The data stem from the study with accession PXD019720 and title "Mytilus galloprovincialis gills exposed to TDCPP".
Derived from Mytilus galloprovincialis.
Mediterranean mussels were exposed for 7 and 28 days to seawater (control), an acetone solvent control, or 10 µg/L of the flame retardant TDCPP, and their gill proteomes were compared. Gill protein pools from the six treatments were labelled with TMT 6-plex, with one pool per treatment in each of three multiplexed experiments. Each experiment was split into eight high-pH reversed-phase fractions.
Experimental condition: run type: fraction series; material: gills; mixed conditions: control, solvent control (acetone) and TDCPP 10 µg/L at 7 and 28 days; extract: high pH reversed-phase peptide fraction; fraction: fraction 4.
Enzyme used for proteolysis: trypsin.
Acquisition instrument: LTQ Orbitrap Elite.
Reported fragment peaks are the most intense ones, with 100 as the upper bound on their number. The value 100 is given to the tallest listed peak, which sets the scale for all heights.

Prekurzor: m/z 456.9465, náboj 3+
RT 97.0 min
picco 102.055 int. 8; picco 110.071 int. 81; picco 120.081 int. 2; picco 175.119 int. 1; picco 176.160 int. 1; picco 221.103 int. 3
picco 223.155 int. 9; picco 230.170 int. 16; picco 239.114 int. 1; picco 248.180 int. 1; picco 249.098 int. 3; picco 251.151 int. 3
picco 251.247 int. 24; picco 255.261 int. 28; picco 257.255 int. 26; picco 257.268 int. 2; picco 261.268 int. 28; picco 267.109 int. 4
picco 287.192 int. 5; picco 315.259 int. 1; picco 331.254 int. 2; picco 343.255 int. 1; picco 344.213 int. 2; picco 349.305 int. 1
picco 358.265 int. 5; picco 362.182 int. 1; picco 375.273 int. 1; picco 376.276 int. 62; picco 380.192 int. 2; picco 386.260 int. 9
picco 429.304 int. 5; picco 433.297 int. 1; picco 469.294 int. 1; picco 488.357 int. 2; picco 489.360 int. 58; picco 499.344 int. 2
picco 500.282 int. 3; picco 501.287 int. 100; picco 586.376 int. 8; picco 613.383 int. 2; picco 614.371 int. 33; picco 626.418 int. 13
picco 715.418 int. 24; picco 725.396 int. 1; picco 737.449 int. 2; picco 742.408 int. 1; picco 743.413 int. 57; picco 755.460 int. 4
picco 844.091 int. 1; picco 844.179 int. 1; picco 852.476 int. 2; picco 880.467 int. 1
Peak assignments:
- 376.276: y1
- 489.360: y2
- 626.418: y3
- 755.460: y4
- 287.192: b1
- 386.260: b2
- 501.287: b3
- 614.371: b4
- 743.413: b5
- 880.467: b6
- 737.449: y4-H2O
- 725.396: b5-H2O
- 358.265: a2
- 586.376: a4
- 715.418: a5
- 852.476: a6
- 223.155: internal HI-CO
- 239.114: internal EH-CO
- 249.098: internal EH-H2O
- 251.151: internal HI
- 267.109: internal EH
- 362.182: internal LEH-H2O
- 380.192: internal LEH
- 102.055: immonium E
- 110.071: immonium H
- 230.170: whole tag
Candidate peptides:
  [TMT6plex]-GVDLEHIK[TMT6plex] (99%)
Mods: a TMT 6/10/11-plex tag on the N-terminus and a TMT 6/10/11-plex tag on K8
Formula: C56[13C]8H107N13[15N]2O17
Monoisotopic mass: 1367.8178 Da
Backbone bonds with an ion: 7 of 7
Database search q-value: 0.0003
Order taken from the database: none